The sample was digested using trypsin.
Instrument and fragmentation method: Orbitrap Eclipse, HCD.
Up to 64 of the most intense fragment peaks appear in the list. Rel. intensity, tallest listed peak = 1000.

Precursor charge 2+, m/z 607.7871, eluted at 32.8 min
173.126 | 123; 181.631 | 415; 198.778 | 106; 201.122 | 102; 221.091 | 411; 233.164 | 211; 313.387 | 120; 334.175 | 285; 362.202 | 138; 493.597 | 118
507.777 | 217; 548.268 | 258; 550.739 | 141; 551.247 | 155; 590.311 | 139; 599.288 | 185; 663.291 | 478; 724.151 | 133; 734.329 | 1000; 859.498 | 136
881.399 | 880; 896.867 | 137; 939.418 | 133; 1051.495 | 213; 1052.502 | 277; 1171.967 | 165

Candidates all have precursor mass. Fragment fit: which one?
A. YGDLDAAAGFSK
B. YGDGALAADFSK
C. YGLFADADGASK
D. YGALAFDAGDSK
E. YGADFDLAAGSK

C, namely YGLFADADGASK. b and y ions that find a matching peak: 2 for A, 2 for B, 8 for C, 2 for D and 3 for E.

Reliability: 99%
Peaks accounted for:
221.091  b2
334.175  b3
362.202  y4
548.268  y6
663.291  y7
734.329  y8
881.399  y9
1051.495  y11
1052.502  y11 M+1